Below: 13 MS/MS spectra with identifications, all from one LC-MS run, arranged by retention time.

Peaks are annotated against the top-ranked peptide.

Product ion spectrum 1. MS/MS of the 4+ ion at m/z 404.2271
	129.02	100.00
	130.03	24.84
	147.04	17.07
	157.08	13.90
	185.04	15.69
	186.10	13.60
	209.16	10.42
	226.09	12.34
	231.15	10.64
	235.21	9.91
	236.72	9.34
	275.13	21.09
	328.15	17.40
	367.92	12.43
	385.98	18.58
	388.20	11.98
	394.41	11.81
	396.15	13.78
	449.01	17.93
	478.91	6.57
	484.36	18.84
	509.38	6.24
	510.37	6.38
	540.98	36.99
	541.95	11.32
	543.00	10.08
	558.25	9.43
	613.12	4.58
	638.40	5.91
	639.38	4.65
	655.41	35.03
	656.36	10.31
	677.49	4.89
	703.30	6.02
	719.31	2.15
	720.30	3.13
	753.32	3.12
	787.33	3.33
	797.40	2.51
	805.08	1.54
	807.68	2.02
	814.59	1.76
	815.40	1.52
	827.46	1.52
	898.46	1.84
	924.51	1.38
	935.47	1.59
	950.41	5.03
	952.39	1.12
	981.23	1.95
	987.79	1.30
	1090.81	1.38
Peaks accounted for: [(147.04, "y1+ +K"), (388.20, "y3+ +QI"), (558.25, "y5+ +GL"), (655.41, "y6+ +P"), (328.15, "y6++"), (449.01, "y8++ +NK"), (129.02, "y1-H2O+"), (638.40, "y6-NH3+"), (656.36, "y6+ M+1")]
Suggested sequence: KHHNAENKPGLQIK, 90%

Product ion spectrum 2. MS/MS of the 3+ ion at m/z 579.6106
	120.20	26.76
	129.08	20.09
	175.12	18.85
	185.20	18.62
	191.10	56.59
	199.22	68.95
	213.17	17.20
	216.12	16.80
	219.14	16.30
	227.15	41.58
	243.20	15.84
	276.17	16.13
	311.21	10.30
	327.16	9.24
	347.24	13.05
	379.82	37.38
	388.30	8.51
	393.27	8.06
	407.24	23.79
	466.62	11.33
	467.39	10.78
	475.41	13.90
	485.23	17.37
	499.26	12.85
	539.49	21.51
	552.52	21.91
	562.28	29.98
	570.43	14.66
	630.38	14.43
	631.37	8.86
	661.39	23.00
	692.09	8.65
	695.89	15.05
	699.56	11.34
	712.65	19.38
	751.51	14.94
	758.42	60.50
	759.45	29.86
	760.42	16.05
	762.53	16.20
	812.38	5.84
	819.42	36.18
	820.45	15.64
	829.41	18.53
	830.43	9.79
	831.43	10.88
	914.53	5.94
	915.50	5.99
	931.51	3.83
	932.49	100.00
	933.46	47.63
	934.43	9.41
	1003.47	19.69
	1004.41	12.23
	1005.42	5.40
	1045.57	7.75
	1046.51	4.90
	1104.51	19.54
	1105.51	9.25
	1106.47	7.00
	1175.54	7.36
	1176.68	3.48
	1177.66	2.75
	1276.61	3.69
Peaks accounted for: [(175.12, "y1+ +R"), (661.39, "y5+"), (758.42, "y6+ +P"), (379.82, "y6++"), (829.41, "y7+ +A"), (932.49, "y8+ +C"), (466.62, "y8++"), (1003.47, "y9+ +A"), (1104.51, "y10+ +T"), (1276.61, "y12+ +TA"), (695.89, "y13++ +N"), (219.14, "b2+ +AF"), (347.24, "b3+ +Q"), (812.38, "y7-NH3+"), (914.53, "y8-H2O+"), (915.50, "y8-NH3+"), (191.10, "a2+"), (562.28, "y4+ or b5+"), (120.20, "imm. F"), (759.45, "y6+ M+1"), (830.43, "y7+ M+1"), (933.46, "y8+ M+1"), (1004.41, "y9+ M+1"), (1105.51, "y10+ M+1")]
Suggested sequence: AFQNTATACAPVSHYR, 90%

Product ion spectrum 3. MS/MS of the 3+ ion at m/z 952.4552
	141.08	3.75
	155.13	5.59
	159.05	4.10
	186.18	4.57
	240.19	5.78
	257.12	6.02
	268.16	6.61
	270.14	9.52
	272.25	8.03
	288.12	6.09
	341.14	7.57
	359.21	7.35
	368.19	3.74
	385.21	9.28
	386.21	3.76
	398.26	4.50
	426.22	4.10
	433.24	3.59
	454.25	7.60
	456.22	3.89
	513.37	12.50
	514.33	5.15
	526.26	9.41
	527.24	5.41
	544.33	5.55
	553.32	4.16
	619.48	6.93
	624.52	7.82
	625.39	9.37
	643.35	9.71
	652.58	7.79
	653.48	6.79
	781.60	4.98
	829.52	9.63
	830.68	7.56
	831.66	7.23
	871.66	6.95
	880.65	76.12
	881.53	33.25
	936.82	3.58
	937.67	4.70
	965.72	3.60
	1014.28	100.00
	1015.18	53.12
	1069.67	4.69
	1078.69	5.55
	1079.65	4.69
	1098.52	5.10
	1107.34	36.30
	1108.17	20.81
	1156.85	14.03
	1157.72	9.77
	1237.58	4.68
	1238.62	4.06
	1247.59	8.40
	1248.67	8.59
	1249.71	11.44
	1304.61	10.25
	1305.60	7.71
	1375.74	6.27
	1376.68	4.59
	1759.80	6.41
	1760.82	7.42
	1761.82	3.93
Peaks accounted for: [(272.25, "y2+ +PR"), (385.21, "y3+ +L"), (513.37, "y4+ +K"), (257.12, "y4++"), (1247.59, "y12+"), (624.52, "y12++"), (1304.61, "y13+ +G"), (1375.74, "y14+ +A"), (781.60, "y16++ +GE"), (1759.80, "y18+ +PT"), (880.65, "y18++"), (965.72, "y20++ +GI"), (1014.28, "y21++ +P"), (1078.69, "y22++ +E"), (1107.34, "y23++ +G"), (1156.85, "y24++ +V"), (159.05, "b2+ +GT"), (288.12, "b3+ +E"), (359.21, "b4+ +A"), (544.33, "b6+ +GQ"), (643.35, "b7+ +V"), (829.52, "b9+ +GE"), (368.19, "y3-NH3+"), (1069.67, "y22-H2O++"), (141.08, "b2-H2O+"), (270.14, "b3-H2O+"), (341.14, "b4-H2O+"), (398.26, "b5-H2O+"), (526.26, "b6-H2O+"), (625.39, "b7-H2O+ or y19+++"), (514.33, "y4+ M+1"), (1305.60, "y13+ M+1"), (1376.68, "y14+ M+1"), (1760.82, "y18+ M+1")]
Suggested sequence: GTEAGQVGEPGIPTGEAGPSCSSASDKLPR, 90%

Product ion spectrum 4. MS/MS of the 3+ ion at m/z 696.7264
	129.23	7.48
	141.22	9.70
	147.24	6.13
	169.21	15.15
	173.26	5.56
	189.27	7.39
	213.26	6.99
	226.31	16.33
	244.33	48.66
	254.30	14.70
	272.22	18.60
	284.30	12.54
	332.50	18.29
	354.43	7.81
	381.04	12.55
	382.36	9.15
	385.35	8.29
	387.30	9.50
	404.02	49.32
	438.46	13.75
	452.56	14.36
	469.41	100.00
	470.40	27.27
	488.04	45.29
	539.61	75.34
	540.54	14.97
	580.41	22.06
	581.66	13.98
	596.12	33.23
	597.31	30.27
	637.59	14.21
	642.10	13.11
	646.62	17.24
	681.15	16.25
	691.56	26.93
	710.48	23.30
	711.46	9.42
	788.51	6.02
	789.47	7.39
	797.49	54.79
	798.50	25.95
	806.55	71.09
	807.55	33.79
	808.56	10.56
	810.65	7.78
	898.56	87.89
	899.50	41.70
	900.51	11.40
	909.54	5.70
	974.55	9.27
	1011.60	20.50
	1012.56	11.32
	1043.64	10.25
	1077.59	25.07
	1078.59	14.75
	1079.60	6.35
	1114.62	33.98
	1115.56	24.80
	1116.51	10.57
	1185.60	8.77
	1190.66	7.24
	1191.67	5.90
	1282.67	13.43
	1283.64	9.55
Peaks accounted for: [(147.24, "y1+ +K"), (244.33, "y2+ +P"), (469.41, "y5+ +PGA"), (710.48, "y7+ +IQ"), (797.49, "y8+ +S"), (898.56, "y9+ +T"), (1011.60, "y10+ +I"), (1114.62, "y11+ +C"), (1185.60, "y12+ +A"), (1282.67, "y13+ +P"), (642.10, "y13++"), (254.30, "b2+ +RP"), (382.36, "b3+ +K"), (691.56, "b6+ +PLV"), (806.55, "b7+ +D"), (404.02, "b7++"), (452.56, "b8++ +P"), (974.55, "b9+ +A"), (488.04, "b9++"), (1077.59, "b10+ +C"), (539.61, "b10++"), (1190.66, "b11+ +I"), (596.12, "b11++"), (646.62, "b12++ +T"), (810.65, "b15++ +SIQ"), (580.41, "y6-NH3+"), (788.51, "b7-H2O+"), (789.47, "b7-NH3+"), (637.59, "b12-H2O++"), (681.15, "b13-H2O++"), (470.40, "y5+ M+1"), (711.46, "y7+ M+1"), (798.50, "y8+ M+1"), (807.55, "b7+ M+1"), (899.50, "y9+ M+1"), (1012.56, "y10+ M+1"), (1078.59, "b10+ M+1"), (1115.56, "y11+ M+1"), (1191.67, "b11+ M+1"), (1283.64, "y13+ M+1")]
Suggested sequence: RPKPLVDPACITSIQPGAPK, 90%

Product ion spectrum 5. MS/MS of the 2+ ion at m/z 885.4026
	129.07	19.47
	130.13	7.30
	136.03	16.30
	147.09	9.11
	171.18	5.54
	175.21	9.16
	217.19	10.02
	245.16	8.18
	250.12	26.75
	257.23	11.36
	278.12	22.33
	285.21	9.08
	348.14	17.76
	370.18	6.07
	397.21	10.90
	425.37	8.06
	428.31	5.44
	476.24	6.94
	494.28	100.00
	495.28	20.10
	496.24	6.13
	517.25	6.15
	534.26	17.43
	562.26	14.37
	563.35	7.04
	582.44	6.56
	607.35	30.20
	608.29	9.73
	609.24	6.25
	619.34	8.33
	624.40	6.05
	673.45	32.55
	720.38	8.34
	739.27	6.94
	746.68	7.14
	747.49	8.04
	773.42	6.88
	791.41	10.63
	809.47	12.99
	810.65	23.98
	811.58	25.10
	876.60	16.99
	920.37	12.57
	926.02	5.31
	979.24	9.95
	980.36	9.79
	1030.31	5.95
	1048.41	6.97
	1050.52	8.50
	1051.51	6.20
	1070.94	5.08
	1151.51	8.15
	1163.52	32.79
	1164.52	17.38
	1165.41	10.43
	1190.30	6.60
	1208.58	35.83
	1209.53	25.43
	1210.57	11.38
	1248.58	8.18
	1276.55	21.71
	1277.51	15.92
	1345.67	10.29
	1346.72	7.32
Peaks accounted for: [(147.09, "y1+ +K"), (494.28, "y4+ +PFC"), (607.35, "y5+ +L"), (1050.52, "y9+"), (1151.51, "y10+ +T"), (1208.58, "y11+ +G"), (1345.67, "y12+ +H"), (673.45, "y12++"), (278.12, "b2+ +YN"), (562.26, "b4+ +FH"), (619.34, "b5+ +G"), (720.38, "b6+ +T"), (791.41, "b7+ +A"), (920.37, "b8+ +E"), (1048.41, "b9+ +Q"), (1163.52, "b10+ +D"), (582.44, "b10++"), (1276.55, "b11+ +L"), (129.07, "y1-H2O+"), (476.24, "y4-H2O+"), (773.42, "b7-H2O+"), (1030.31, "b9-H2O+"), (534.26, "a4+"), (1248.58, "a11+"), (250.12, "y2+ or a2+"), (397.21, "y3+ or a3+"), (876.60, "p-H2O++"), (495.28, "y4+ M+1"), (563.35, "b4+ M+1"), (608.29, "y5+ M+1"), (1051.51, "y9+ M+1"), (1164.52, "b10+ M+1"), (1209.53, "y11+ M+1"), (1277.51, "b11+ M+1"), (1346.72, "y12+ M+1")]
Suggested sequence: YNFHGTAEQDLPFCK, 90%

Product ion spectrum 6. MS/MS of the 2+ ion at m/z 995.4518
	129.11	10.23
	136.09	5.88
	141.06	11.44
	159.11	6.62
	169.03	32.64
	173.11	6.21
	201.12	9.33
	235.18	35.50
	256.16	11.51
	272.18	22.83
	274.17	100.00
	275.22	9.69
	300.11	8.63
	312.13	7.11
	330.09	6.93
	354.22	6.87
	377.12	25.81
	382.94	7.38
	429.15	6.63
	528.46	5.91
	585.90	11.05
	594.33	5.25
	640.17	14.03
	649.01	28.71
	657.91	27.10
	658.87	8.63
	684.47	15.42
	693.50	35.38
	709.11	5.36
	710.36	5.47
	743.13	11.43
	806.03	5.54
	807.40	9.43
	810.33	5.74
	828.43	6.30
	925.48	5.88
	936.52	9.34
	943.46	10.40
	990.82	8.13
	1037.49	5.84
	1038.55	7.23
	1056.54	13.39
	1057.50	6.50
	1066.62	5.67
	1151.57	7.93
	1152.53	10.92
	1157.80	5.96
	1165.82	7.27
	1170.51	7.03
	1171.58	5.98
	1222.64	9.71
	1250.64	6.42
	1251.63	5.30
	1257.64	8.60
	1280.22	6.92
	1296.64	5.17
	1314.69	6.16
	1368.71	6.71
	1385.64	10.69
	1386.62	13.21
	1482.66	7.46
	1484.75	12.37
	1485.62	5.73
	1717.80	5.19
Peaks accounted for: [(274.17, "y3+ +PAS"), (377.12, "y4+ +C"), (235.18, "b2+ +HP"), (828.43, "b7+"), (943.46, "b8+ +D"), (1056.54, "b9+ +I"), (1170.51, "b10+ +N"), (585.90, "b10++"), (1257.64, "b11+ +S"), (1314.69, "b12+ +G"), (657.91, "b12++"), (1385.64, "b13+ +A"), (693.50, "b13++"), (1484.75, "b14+ +V"), (743.13, "b14++"), (807.40, "b15++ +E"), (159.11, "y2-H2O+"), (256.16, "y3-H2O+"), (354.22, "b3-H2O+"), (810.33, "b7-H2O+"), (925.48, "b8-H2O+"), (1038.55, "b9-H2O+"), (1152.53, "b10-H2O+"), (1296.64, "b12-H2O+"), (649.01, "b12-H2O++"), (1368.71, "b13-NH3+"), (684.47, "b13-H2O++"), (1057.50, "b9+ M+1"), (1171.58, "b10+ M+1")]
Suggested sequence: HPHDIIDDINSGAVECPAS, 90%

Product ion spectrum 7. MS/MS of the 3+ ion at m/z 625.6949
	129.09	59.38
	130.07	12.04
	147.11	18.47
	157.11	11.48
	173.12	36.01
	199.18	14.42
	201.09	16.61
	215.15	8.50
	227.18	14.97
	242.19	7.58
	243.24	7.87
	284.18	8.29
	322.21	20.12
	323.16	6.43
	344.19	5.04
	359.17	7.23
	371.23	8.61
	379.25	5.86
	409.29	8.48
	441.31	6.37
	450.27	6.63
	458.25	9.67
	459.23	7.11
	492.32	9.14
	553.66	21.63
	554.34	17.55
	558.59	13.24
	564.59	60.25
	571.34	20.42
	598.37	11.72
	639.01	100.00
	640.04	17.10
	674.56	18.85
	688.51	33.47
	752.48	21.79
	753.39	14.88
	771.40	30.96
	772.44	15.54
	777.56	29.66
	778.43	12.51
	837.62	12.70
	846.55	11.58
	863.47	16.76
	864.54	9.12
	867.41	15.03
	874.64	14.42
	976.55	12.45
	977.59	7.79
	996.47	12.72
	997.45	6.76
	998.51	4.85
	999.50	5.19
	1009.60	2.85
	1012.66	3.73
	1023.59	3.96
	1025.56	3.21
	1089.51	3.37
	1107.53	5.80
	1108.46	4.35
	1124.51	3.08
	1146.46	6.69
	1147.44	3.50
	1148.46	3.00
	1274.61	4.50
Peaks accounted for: [(147.11, "y1+ +K"), (284.18, "y2+ +H"), (371.23, "y3+ +S"), (458.25, "y4+ +S"), (571.34, "y5+ +L"), (771.40, "y7+ +TV"), (450.27, "y8++ +K"), (1012.66, "y9+ +L"), (777.56, "y14++"), (564.59, "y15+++ +H"), (322.21, "b3+ +LAH"), (379.25, "b4+ +G"), (492.32, "b5+ +L"), (863.47, "b8+ +LEE"), (976.55, "b9+ +L"), (129.09, "y1-H2O+"), (554.34, "y5-NH3+"), (157.11, "a2+"), (772.44, "y7+ M+1"), (864.54, "b8+ M+1"), (977.59, "b9+ M+1")]
Suggested sequence: LAHGLLEELKTVLSSHK, 99%

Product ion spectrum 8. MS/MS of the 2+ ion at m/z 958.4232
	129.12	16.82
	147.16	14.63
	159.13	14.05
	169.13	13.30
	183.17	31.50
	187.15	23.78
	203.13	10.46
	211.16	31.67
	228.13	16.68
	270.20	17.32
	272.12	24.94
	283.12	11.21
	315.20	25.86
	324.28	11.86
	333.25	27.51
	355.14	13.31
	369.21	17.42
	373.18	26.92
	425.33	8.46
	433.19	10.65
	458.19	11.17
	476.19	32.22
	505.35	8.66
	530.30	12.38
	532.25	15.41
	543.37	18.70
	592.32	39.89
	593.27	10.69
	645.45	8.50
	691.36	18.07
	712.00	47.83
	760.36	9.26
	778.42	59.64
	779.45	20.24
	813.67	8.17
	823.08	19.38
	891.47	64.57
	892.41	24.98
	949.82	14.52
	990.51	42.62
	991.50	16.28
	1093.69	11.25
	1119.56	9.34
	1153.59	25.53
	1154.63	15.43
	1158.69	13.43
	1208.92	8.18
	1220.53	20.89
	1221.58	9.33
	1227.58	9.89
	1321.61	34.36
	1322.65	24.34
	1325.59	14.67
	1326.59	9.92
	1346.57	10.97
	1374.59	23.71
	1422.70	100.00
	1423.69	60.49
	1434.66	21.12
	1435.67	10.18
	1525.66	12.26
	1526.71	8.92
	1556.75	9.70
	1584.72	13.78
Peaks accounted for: [(505.35, "y4+"), (592.32, "y5+ +S"), (691.36, "y6+ +V"), (778.42, "y7+ +S"), (891.47, "y8+ +L"), (990.51, "y9+ +V"), (1153.59, "y10+ +Y"), (1325.59, "y12+ +GD"), (1422.70, "y13+ +P"), (712.00, "y13++"), (1525.66, "y14+ +C"), (203.13, "b2+ +DS"), (760.36, "y7-H2O+"), (272.12, "b3-H2O+"), (373.18, "b4-H2O+"), (476.19, "b5-H2O+"), (593.27, "y5+ M+1"), (779.45, "y7+ M+1"), (892.41, "y8+ M+1"), (991.50, "y9+ M+1"), (1154.63, "y10+ M+1"), (1326.59, "y12+ M+1"), (1423.69, "y13+ M+1"), (1526.71, "y14+ M+1")]
Suggested sequence: DSSTCPGDYVLSVSENSR, 90%

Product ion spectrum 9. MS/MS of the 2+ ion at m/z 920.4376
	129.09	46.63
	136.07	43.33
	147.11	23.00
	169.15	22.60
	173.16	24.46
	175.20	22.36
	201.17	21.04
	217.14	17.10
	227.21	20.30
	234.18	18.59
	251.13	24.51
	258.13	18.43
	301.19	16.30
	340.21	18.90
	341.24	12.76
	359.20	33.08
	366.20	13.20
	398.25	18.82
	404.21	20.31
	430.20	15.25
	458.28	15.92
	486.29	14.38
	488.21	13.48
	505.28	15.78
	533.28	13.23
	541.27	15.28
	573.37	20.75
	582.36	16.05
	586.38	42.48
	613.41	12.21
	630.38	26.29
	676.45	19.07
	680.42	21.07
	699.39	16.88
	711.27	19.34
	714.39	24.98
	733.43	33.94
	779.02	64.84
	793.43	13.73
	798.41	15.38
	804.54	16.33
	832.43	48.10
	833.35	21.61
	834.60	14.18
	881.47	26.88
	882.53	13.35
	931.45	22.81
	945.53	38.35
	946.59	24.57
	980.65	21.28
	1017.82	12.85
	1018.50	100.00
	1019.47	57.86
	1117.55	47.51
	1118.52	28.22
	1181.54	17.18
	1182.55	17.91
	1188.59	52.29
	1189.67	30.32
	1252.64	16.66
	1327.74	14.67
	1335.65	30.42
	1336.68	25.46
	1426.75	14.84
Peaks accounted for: [(175.20, "y1+ +R"), (404.21, "y4+ +TGA"), (533.28, "y5+ +E"), (630.38, "y6+ +P"), (733.43, "y7+ +C"), (832.43, "y8+ +V"), (931.45, "y9+ +V"), (1018.50, "y10+ +S"), (1117.55, "y11+ +V"), (1188.59, "y12+ +A"), (1335.65, "y13+ +F"), (834.60, "y16++ +GQF"), (173.16, "b2+ +GD"), (505.28, "b5+ +GQF"), (340.21, "b4-H2O+"), (488.21, "b5-NH3+"), (1182.55, "a12+"), (833.35, "y8+ M+1"), (1019.47, "y10+ M+1"), (1118.52, "y11+ M+1"), (1189.67, "y12+ M+1"), (1336.68, "y13+ M+1")]
Suggested sequence: GDGQFFAVSVVCPETGAR, 90%

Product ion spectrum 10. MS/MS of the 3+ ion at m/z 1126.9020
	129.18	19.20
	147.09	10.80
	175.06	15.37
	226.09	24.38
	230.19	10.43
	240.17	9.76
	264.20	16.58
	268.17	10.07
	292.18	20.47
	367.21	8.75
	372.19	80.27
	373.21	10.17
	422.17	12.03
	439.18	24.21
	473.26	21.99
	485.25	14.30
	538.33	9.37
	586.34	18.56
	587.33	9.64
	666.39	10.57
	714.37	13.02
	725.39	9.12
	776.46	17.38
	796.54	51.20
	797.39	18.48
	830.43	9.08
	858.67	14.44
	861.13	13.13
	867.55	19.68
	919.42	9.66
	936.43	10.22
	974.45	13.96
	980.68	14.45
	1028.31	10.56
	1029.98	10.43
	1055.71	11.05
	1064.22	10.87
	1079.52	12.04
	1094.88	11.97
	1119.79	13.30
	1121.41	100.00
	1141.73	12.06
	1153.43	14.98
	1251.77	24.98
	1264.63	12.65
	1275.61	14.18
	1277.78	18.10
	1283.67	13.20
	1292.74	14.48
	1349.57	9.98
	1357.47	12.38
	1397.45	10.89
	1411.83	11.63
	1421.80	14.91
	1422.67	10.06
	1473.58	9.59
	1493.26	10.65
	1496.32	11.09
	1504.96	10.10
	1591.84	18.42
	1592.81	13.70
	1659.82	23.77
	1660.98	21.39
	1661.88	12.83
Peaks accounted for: [(147.09, "y1+ +K"), (372.19, "y3+ +PQ"), (473.26, "y4+ +T"), (586.34, "y5+ +I"), (796.54, "y7+ +PL"), (867.55, "y8+ +A"), (980.68, "y9+ +I"), (1251.77, "y12+ +GDV"), (1591.84, "y15+ +PQD"), (1119.79, "y20++"), (1264.63, "y23++ +CAD"), (1357.47, "y24++ +W"), (292.18, "b2+ +QY"), (439.18, "b3+ +F"), (538.33, "b4+ +V"), (666.39, "b5+ +Q"), (1659.82, "b13+"), (830.43, "b13++"), (1397.45, "b24++"), (422.17, "b3-NH3+"), (1055.71, "b17-H2O++"), (264.20, "a2+"), (373.21, "y3+ M+1"), (587.33, "y5+ M+1"), (797.39, "y7+ M+1"), (1592.81, "y15+ M+1"), (1660.98, "b13+ M+1")]
Suggested sequence: QYFVQWCADRNFTKPQDGDVIAPLITPQK, 90%

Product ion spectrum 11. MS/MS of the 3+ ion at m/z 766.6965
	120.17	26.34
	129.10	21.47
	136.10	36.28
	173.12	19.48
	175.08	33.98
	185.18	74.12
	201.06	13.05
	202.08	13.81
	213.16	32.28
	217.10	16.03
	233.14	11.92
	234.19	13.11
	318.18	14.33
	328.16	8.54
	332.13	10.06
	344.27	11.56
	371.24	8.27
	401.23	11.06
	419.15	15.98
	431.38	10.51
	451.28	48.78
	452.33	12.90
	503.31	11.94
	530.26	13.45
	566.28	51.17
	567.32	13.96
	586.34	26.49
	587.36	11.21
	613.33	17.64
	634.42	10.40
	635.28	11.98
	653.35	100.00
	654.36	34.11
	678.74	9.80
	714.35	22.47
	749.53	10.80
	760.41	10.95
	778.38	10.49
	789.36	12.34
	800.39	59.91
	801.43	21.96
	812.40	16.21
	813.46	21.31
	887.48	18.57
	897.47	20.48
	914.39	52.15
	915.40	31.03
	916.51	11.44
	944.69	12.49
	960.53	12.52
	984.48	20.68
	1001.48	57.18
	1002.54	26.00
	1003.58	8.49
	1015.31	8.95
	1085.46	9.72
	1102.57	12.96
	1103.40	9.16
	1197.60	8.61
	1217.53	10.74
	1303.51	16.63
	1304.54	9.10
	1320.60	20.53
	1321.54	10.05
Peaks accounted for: [(175.08, "y1+ +R"), (451.28, "y3+ +YI"), (566.28, "y4+ +D"), (653.35, "y5+ +S"), (800.39, "y6+ +F"), (914.39, "y7+ +N"), (1001.48, "y8+ +S"), (1102.57, "y9+ +T"), (1217.53, "y10+ +D"), (1320.60, "y11+ +C"), (1015.31, "y17++"), (213.16, "b2+ +VL"), (530.26, "b5+ +GPY"), (778.38, "b7+ +TF"), (635.28, "y5-H2O+"), (984.48, "y8-NH3+"), (1085.46, "y9-NH3+"), (1303.51, "y11-NH3+"), (613.33, "b6-H2O+"), (760.41, "b7-H2O+"), (960.53, "b9-H2O+"), (185.18, "a2+"), (120.17, "imm. F"), (136.10, "imm. Y"), (452.33, "y3+ M+1"), (567.32, "y4+ M+1"), (654.36, "y5+ M+1"), (801.43, "y6+ M+1"), (915.40, "y7+ M+1"), (1002.54, "y8+ M+1"), (1103.40, "y9+ M+1"), (1304.54, "y11-NH3+ M+1"), (1321.54, "y11+ M+1")]
Suggested sequence: VLGPYTFSICDTSNFSDYIR, 90%

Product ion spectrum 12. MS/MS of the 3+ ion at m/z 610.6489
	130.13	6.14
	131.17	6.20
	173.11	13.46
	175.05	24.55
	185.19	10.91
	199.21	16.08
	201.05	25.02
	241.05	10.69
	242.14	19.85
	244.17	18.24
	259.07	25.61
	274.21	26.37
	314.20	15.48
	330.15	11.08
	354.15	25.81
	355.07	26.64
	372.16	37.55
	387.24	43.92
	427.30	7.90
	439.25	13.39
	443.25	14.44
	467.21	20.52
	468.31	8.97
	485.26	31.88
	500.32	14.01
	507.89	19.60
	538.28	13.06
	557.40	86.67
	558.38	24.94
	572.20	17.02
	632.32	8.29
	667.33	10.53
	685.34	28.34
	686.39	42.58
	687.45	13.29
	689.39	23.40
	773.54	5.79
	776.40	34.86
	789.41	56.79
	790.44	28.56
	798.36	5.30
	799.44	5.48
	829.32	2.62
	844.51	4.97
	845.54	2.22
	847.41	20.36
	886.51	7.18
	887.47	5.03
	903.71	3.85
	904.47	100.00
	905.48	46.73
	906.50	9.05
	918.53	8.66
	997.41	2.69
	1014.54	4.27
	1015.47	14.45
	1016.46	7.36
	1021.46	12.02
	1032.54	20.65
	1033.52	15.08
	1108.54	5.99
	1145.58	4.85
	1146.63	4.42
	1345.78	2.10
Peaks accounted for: [(175.05, "y1+ +R"), (274.21, "y2+ +V"), (387.24, "y3+ +I"), (500.32, "y4+ +L"), (557.40, "y5+ +G"), (686.39, "y6+ +E"), (789.41, "y7+ +C"), (904.47, "y8+ +D"), (1032.54, "y9+ +Q"), (1145.58, "y10+ +L"), (1345.78, "y12+ +AE"), (259.07, "b2+ +EE"), (130.13, "b2++"), (372.16, "b3+ +L"), (485.26, "b4+ +I"), (685.34, "b6+ +AE"), (798.36, "b7+ +L"), (886.51, "y8-H2O+"), (1014.54, "y9-H2O+"), (1015.47, "y9-NH3+"), (507.89, "y9-H2O++"), (241.05, "b2-H2O+"), (354.15, "b3-H2O+"), (467.21, "b4-H2O+"), (538.28, "b5-H2O+"), (667.33, "b6-H2O+"), (558.38, "y5+ M+1"), (687.45, "y6+ M+1"), (790.44, "y7+ M+1"), (887.47, "y8-H2O+ M+1"), (905.48, "y8+ M+1"), (1016.46, "y9-NH3+ M+1"), (1033.52, "y9+ M+1"), (1146.63, "y10+ M+1")]
Suggested sequence: EELIAELQDCEGLIVR, 90%

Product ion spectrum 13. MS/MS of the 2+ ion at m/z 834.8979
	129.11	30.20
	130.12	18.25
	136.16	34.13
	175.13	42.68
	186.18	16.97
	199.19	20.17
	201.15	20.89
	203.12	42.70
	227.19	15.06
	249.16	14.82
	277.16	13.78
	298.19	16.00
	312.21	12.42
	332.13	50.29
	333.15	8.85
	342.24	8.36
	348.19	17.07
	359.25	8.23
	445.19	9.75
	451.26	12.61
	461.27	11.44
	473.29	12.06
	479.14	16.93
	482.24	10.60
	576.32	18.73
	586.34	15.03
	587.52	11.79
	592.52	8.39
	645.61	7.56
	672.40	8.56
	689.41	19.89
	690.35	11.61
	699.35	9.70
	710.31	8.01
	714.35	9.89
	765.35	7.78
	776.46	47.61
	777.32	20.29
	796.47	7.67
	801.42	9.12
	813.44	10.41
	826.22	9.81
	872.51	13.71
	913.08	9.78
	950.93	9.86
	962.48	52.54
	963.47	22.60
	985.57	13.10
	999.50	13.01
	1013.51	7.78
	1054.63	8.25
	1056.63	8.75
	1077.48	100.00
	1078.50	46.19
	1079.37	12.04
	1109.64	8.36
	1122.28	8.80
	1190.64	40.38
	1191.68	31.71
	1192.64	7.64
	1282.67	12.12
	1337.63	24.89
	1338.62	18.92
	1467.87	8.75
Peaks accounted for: [(359.25, "y3+ +LAR"), (473.29, "y4+ +N"), (576.32, "y5+ +C"), (689.41, "y6+ +L"), (776.46, "y7+ +S"), (962.48, "y8+ +W"), (1077.48, "y9+ +D"), (1190.64, "y10+ +L"), (1337.63, "y11+ +F"), (203.12, "b2+ +MA"), (332.13, "b3+ +E"), (479.14, "b4+ +F"), (342.24, "y3-NH3+"), (672.40, "y6-NH3+"), (461.27, "b4-H2O+"), (451.26, "a4+"), (175.13, "y1+ or a2+"), (826.22, "p-H2O++"), (690.35, "y6+ M+1"), (777.32, "y7+ M+1"), (963.47, "y8+ M+1"), (1078.50, "y9+ M+1"), (1191.68, "y10+ M+1"), (1338.62, "y11+ M+1")]
Suggested sequence: MAEFLDWSLCNLAR, 90%

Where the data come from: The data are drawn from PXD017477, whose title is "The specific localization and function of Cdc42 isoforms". Derived from Homo sapiens. GFP-Trap pull-down from transfected HEK cell lysates, on-bead trypsin/LysC digestion, C18 StageTip desalting; nanoLC C18 50 cm, 100 min gradient, Orbitrap Fusion with HCD and ion-trap MS/MS; Sequest HT/Proteome Discoverer search results (.msf). Conditions of this sample: strain: HEK; material: cell lysate; extract: GFP-Trap immunoprecipitation, on-bead trypsin/LysC digest; time: 2 days after transfection. Peptides were produced with trypsin as the protease. Instrument = Orbitrap Fusion; fragmentation = HCD. MS2 resolution: low (0.5 m/z tolerance).